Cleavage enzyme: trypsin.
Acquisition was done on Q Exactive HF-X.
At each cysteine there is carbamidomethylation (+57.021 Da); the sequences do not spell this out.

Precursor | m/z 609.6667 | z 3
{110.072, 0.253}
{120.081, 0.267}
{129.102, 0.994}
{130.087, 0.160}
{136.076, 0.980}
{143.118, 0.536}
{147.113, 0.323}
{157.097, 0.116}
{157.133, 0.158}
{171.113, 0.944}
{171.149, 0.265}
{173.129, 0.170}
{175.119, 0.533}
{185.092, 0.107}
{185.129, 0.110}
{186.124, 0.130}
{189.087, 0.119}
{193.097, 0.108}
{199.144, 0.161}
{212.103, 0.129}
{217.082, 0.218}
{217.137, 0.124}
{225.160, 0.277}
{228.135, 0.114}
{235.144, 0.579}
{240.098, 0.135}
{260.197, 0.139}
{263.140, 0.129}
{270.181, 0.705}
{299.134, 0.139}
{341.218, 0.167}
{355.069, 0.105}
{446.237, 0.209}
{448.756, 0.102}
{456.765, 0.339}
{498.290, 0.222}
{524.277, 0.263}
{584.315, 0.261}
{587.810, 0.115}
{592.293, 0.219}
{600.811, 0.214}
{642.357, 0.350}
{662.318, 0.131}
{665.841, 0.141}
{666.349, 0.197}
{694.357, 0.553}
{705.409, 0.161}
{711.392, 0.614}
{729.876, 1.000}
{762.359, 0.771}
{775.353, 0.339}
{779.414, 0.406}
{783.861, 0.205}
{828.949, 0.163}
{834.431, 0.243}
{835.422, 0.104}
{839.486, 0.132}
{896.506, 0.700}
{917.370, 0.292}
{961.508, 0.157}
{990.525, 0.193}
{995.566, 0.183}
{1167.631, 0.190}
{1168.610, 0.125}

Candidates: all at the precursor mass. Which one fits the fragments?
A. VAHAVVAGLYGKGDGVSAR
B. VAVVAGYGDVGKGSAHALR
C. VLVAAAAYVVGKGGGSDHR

B
Matched b and y ions per candidate: 4 for A, 17 for B and 1 for C.

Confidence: 99%
Fragment assignments: y1+ +R = 175.119, y7+ = 711.392, y8+ +K = 839.486, y9+ +G = 896.506, y9++ = 448.756, y10+ +V = 995.566, y10++ = 498.290, y12+ +GD = 1167.631, y12++ = 584.315, y13++ +Y = 665.841, y14++ +G = 694.357, y15++ +A = 729.876, y16++ +V = 779.414, y17++ +V = 828.949, b2+ +VA = 171.113, b3+ +V = 270.181, b15++ = 666.349, b7-H2O+ = 642.357, a2+ = 143.118, internal VG-CO = 129.102, internal VG = 157.097, internal AL-CO = 157.133, internal VV-CO = 171.149, internal AL = 185.129, internal GK = 186.124, internal VV = 199.144, internal VAG = 228.135, internal AVVA = 341.218, imm H = 110.072, imm Y = 136.076